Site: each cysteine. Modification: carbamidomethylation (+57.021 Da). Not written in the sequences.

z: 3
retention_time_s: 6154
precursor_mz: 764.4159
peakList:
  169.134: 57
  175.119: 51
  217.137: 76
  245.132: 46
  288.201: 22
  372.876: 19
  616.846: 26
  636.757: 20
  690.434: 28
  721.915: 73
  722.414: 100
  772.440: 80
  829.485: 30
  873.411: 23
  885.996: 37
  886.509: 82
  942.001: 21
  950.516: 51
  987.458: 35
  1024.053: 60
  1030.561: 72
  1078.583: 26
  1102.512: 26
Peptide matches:
- IMFENLTPLHPNRPLTLER (confidence 90%)
Chemical formula: C103H167N29O28S | Theoretical neutral mass: 2290.2256 Da | Error: +0.1 ppm | Source protein: Transcription termination factor Rho (rho, Q1LLG2) | Residues: 131-149 | Measured neutral mass: 2290.226 Da | Stretches of unproven order: I1-M2, N5-L6, P8-L9, H10-E18
Ion assignments: 175.119 (y1) | 616.846 (y10^2) | 721.915 (y12^2) | 772.440 (y13^2) | 885.996 (y15^2) | 950.516 (y16^2) | 1024.053 (y17^2) | 245.132 (b2) | 942.001 (y16-NH3^2) | 217.137 (a2) | 722.414 (y12^2 isotope)

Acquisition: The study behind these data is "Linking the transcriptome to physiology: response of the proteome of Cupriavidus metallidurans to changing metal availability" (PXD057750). Organism of origin: Cupriavidus metallidurans CH34. Recorded for this sample: medium: Tris-buffered mineral salt medium with sodium gluconate. enzyme=trypsin. These are HCD spectra acquired on Orbitrap Exploris 480.